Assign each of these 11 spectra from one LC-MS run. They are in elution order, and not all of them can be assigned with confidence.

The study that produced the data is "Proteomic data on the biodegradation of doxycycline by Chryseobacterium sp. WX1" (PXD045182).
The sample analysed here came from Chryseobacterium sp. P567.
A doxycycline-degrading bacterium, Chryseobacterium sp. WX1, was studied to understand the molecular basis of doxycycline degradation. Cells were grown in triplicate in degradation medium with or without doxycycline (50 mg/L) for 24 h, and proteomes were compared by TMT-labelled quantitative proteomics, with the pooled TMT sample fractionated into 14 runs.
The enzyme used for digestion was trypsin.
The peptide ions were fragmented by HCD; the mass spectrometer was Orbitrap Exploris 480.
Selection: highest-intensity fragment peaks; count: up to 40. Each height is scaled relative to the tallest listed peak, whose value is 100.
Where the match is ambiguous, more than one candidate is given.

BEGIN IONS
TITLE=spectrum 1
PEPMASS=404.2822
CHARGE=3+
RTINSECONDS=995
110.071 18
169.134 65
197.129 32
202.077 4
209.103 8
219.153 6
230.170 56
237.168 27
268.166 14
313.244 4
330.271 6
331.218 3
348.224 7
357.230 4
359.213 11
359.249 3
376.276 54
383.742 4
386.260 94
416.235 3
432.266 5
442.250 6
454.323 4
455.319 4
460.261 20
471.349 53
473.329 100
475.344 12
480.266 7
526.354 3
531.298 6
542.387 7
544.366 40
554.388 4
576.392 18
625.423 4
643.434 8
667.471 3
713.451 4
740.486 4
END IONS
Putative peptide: IK[+229.1629]PVAPK[+229.1629]
Match probability: 99%
Peaks accounted for:
169.134 → PV-CO internal
197.129 → PV internal
230.170 → tag ion
237.168 → y2^2+
268.166 → PVA internal
359.249 → y1-NH3
376.276 → y1
454.323 → b2-NH3
455.319 → y2-H2O
471.349 → b2
473.329 → y2
526.354 → y3-H2O
544.366 → y3
554.388 → K[+229.1629]PV internal
625.423 → y4-H2O
643.434 → y4
667.471 → b4
740.486 → y5

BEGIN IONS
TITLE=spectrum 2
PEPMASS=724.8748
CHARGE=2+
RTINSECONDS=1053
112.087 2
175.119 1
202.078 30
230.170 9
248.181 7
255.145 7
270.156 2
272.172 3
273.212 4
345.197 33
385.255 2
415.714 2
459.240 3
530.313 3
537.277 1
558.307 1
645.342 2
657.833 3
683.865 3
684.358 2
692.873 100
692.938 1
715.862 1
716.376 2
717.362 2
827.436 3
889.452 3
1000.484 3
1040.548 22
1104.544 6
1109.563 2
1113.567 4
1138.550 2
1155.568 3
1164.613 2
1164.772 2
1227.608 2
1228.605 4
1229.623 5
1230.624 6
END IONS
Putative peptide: [+229.1629]-N[+0.9840]NVSAGGSM[+15.9949]LPR
Match probability: 99%
Peaks accounted for:
112.087 → R-NH3 immonium
175.119 → y1
230.170 → tag ion
255.145 → y2-NH3
272.172 → y2
345.197 → b1
385.255 → y3
459.240 → b2
530.313 → a3
558.307 → b3
645.342 → b4
692.873 → precursor-CH4SO^2+
715.862 → precursor-H2O^2+
716.376 → b5
827.436 → y9-CH4SO
1000.484 → b9-CH4SO
1040.548 → y11-CH4SO
1104.544 → y11
1113.567 → b10-CH4SO

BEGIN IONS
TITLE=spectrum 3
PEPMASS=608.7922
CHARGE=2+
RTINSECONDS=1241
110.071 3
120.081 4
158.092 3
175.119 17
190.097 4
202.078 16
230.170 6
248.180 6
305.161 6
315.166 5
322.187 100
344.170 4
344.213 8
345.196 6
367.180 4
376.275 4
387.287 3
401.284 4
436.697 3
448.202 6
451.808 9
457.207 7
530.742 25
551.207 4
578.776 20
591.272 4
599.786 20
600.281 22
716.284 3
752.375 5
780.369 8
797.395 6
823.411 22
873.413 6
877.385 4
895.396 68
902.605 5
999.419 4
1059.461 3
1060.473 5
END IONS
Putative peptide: [+229.1629]-DNAVEDFR plus a sodium ion in place of a proton (+21.982 Da), site not determined
Match probability: 90%
Peaks accounted for:
120.081 → F immonium
158.092 → y1-NH3
175.119 → y1
230.170 → tag ion
305.161 → y2-NH3
322.187 → y2
345.196 → b1
436.697 → y7^2+
599.786 → precursor-H2O^2+
600.281 → precursor-NH3^2+
752.375 → a5
780.369 → b5
877.385 → b6-H2O
895.396 → b6

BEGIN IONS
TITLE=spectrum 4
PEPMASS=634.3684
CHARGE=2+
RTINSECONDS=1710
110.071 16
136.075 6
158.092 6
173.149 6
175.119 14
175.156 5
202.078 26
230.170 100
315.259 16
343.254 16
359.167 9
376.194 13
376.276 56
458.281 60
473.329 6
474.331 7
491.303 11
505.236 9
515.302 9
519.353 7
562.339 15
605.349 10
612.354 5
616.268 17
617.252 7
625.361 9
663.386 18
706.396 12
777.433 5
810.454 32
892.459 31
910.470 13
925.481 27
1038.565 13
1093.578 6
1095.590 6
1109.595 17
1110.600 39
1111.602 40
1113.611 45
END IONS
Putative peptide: [+229.1629]-IN[+0.9840]FTADK[+229.1629]
Match probability: 99%
Peaks accounted for:
230.170 → tag ion
315.259 → a1
343.254 → b1
376.276 → y1
458.281 → b2
491.303 → y2
562.339 → y3
605.349 → b3
625.361 → precursor-H2O^2+
663.386 → y4
706.396 → b4
777.433 → b5
810.454 → y5
892.459 → b6
925.481 → y6

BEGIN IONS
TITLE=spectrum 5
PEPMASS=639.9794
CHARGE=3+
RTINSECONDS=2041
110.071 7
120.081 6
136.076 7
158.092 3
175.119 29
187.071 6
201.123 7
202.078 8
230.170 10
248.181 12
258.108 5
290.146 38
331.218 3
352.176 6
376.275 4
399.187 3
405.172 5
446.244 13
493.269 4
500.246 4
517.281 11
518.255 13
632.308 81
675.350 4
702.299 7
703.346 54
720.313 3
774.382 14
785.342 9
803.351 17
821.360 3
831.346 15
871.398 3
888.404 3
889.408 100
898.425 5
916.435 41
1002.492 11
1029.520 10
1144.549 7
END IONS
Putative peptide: no peptide assigned

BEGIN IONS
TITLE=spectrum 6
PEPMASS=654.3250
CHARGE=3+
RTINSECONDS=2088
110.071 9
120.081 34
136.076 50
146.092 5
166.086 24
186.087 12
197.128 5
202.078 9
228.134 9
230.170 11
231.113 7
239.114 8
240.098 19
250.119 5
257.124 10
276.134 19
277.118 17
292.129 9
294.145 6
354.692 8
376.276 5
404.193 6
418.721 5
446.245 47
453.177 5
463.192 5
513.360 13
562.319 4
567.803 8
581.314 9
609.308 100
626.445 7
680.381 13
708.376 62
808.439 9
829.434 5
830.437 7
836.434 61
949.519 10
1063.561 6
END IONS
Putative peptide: [+229.1629]-TDYVQLNANYQQQF
Match probability: 99%
Peaks accounted for:
120.081 → F immonium
136.076 → Y immonium
166.086 → y1
186.087 → NA internal
228.134 → VQ internal
230.170 → tag ion
257.124 → QQ internal
276.134 → y2-H2O
277.118 → y2-NH3
292.129 → YQ internal
294.145 → y2
404.193 → y3-H2O
446.245 → b2
463.192 → NANY internal
581.314 → a3
609.308 → b3
680.381 → a4
708.376 → b4
808.439 → a5
836.434 → b5
949.519 → b6
1063.561 → b7

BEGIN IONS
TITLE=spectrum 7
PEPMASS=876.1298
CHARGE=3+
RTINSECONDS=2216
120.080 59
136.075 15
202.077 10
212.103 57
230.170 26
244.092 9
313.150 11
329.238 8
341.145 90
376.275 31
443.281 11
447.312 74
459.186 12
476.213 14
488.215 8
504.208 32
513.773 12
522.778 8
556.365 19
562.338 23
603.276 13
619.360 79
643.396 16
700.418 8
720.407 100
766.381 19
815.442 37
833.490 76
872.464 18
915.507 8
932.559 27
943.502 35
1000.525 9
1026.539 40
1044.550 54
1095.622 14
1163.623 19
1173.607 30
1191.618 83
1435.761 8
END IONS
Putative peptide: [+229.1629]-VNISGN[+0.9840]GATFPNEYVITGDAK[+229.1629]
Match probability: 99%
Peaks accounted for:
120.080 → F immonium
136.075 → Y immonium
212.103 → PN internal
230.170 → tag ion
244.092 → NE internal
329.238 → b1
341.145 → PNE internal
376.275 → y1
443.281 → b2
447.312 → y2
488.215 → FPNE internal
504.208 → PNEY internal
556.365 → b3
562.338 → y3
603.276 → PNEYV internal
619.360 → y4
643.396 → b4
700.418 → b5
720.407 → y5
815.442 → b6
833.490 → y6
872.464 → b7
915.507 → a8
932.559 → y7
943.502 → b8
1026.539 → b9-H2O
1044.550 → b9
1095.622 → y8
1163.623 → a10
1173.607 → b10-H2O
1191.618 → b10
1435.761 → y11

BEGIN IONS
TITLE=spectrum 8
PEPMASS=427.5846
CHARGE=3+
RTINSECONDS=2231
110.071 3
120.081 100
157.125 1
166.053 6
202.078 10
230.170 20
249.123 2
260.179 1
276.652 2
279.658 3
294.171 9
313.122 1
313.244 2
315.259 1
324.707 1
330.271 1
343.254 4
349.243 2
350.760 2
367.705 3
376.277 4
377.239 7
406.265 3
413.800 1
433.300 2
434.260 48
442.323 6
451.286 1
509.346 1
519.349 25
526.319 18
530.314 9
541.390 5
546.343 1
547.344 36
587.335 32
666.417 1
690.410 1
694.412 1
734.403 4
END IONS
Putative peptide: [+229.1629]-FGIFGD[-18.0106]GK[+229.1629]
Match probability: 90%
Peaks accounted for:
120.081 → F immonium
230.170 → tag ion
294.171 → y4^2+
349.243 → a1
367.705 → y5^2+
376.277 → y1
377.239 → b1
406.265 → a2
433.300 → y2
434.260 → b2
519.349 → a3
530.314 → y3
547.344 → b3
587.335 → y4
666.417 → a4
694.412 → b4
734.403 → y5

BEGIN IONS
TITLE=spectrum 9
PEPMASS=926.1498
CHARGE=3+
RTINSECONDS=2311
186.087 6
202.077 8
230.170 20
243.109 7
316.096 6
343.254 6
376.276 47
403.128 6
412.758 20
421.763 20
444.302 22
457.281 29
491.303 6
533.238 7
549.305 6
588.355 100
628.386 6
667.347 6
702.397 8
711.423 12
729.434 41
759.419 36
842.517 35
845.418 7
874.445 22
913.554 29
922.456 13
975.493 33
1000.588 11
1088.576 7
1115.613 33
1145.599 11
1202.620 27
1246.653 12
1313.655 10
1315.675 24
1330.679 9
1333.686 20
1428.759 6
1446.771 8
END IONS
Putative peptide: [+229.1629]-LTPSTIASDMSIQGGLTDGNPDK[+229.1629]
Match probability: 99%
Peaks accounted for:
186.087 → QG internal
230.170 → tag ion
243.109 → QGG internal
343.254 → b1
376.276 → y1
444.302 → b2
491.303 → y2
588.355 → y3
628.386 → b4
702.397 → y4
711.423 → b5-H2O
729.434 → b5
759.419 → y5
842.517 → b6
874.445 → y6
913.554 → b7
975.493 → y7
1000.588 → b8
1088.576 → y8
1115.613 → b9
1145.599 → y9
1202.620 → y10
1246.653 → b10
1313.655 → y11-NH3
1315.675 → b11-H2O
1330.679 → y11
1333.686 → b11
1428.759 → b12-H2O
1446.771 → b12

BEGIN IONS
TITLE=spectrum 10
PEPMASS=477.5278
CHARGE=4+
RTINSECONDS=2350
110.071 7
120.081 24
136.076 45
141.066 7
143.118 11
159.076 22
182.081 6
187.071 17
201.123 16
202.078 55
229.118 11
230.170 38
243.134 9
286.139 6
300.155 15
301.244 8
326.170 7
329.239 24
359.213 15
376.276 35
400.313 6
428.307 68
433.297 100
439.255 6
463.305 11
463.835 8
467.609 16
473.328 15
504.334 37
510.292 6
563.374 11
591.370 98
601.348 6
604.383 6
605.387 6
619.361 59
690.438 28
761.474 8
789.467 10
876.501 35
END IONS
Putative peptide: [+229.1629]-VVYVADLQ[+0.9840]GLN[+0.9840]AGK[+229.1629]
Match probability: 95%
Peaks accounted for:
136.076 → Y immonium
159.076 → AD-CO internal
187.071 → AD internal
201.123 → DL-CO internal
229.118 → DL internal
230.170 → tag ion
243.134 → LQ[+0.9840] internal
286.139 → VAD internal
300.155 → ADL internal
301.244 → a1
329.239 → b1
376.276 → y1
400.313 → a2
428.307 → b2
433.297 → y2
504.334 → y3
563.374 → a3
591.370 → b3
601.348 → y4-H2O
619.361 → y4
690.438 → b4
761.474 → b5
789.467 → y6
876.501 → b6

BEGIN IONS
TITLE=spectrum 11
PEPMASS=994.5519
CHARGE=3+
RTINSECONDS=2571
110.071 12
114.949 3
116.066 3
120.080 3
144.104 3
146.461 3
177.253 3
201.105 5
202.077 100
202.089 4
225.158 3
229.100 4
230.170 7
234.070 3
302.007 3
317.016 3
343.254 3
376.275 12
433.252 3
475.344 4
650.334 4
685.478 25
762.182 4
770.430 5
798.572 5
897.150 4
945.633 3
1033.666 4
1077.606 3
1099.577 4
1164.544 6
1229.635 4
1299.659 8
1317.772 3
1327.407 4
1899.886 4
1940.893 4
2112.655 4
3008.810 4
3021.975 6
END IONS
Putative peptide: [+229.1629]-IYYTLTDEAPMLATHSFLPIVK[+229.1629]
Match probability: 90%
Peaks accounted for:
110.071 → H immonium
120.080 → F immonium
230.170 → tag ion
343.254 → b1
376.275 → y1
475.344 → y2
685.478 → y4
770.430 → b4
798.572 → y5
945.633 → y6
1099.577 → b7
1299.659 → b9